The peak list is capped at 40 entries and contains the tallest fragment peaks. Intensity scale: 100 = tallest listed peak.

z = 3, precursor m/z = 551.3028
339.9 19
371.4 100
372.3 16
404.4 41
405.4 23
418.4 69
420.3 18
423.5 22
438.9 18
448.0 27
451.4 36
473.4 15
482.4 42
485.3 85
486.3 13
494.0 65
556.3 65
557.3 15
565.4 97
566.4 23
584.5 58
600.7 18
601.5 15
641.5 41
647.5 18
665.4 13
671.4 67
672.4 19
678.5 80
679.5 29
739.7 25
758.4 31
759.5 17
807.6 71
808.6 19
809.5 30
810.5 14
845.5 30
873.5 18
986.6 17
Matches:
1) [+304.2054]-LFLESSDANPVR (prob. 0.99)
Elemental formula: C66[13C]7H118N19[15N]O23; Explained intensity: 75%; From protein: Midasin (Mdn1, A0A0G2K9L9); Protein positions: 126-137
Fragment ions:
371.4 y3
565.4 b2
485.3 y4
678.5 b3
807.6 b4
418.4 b1
671.4 y6
556.3 y5
584.5 b8++
482.4 b6-H2O++
641.5 b9++
758.4 y7
845.5 y8
679.5 b3 13C
448.0 b5++
739.7 b11++
566.4 b2 13C
423.5 y8++
339.9 b3++
808.6 b4 13C
672.4 y6 13C
759.5 y7 13C
372.3 y3 13C
557.3 y5 13C
486.3 y4 13C

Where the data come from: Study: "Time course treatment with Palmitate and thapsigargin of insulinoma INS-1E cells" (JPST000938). Sample origin: Rattus rattus. Recorded for this sample: material: INS-1E insulinoma cells; strain: INS-1E. The protease here was trypsin. Mass spectrometer LTQ Orbitrap Velos, fragmentation CID. Fragment tolerance: 0.5 m/z.